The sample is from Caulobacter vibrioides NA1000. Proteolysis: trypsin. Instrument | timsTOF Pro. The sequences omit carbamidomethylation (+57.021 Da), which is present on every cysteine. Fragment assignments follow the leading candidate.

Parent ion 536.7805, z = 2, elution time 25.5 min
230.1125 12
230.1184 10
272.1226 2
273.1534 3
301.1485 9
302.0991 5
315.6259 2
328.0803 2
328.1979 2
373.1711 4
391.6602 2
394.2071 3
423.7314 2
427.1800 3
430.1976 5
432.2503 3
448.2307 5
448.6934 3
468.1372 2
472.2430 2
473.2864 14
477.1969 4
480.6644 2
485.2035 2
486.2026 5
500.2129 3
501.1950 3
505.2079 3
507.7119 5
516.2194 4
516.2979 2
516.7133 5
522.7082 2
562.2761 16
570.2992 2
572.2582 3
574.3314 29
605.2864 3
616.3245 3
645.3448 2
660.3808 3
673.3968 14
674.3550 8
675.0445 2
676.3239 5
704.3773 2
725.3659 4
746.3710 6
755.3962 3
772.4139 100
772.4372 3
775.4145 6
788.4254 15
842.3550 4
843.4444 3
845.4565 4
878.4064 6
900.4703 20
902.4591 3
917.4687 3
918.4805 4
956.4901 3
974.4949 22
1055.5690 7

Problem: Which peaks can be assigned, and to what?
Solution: 448.2307 [y3], 562.2761 [y4], 772.4139 [y6], 843.4444 [y7], 900.4703 [y8], 230.1125 [b3], 301.1485 [b4], 755.3962 [y6-NH3], 273.1534 [a4]

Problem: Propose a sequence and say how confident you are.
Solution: TAGAPLNCIR (99%)
Apparently also in the isolation window: VGEDVTANLR (2+, m/z 537.28): 574.3314 [y5], 673.3968 [y6], 788.4254 [y7], 917.4687 [y8]